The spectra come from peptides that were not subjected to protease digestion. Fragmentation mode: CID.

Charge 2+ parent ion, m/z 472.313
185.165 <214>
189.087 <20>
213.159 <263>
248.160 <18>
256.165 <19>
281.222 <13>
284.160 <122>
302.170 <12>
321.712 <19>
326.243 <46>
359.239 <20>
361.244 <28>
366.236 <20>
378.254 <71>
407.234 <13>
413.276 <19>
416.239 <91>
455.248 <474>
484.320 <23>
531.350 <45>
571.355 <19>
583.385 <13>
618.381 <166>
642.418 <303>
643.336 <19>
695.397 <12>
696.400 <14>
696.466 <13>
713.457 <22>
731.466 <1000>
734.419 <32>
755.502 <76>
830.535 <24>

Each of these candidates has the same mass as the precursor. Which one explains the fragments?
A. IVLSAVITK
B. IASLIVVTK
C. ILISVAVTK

A, IVLSAVITK. Series b and y, matched ions: 12 for A, 3 for B and 3 for C.

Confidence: very high
Identified fragments:
| m/z | ion |
|---|---|
| 185.165 | a(2) |
| 213.159 | b(2) |
| 248.160 | y(2) |
| 326.243 | b(3) |
| 361.244 | y(3) |
| 366.236 | y(7)++ |
| 413.276 | b(4) |
| 531.350 | y(5) |
| 583.385 | b(6) |
| 618.381 | y(6) |
| 696.466 | b(7) |
| 713.457 | y(7)-H2O |
| 731.466 | y(7) |
| 830.535 | y(8) |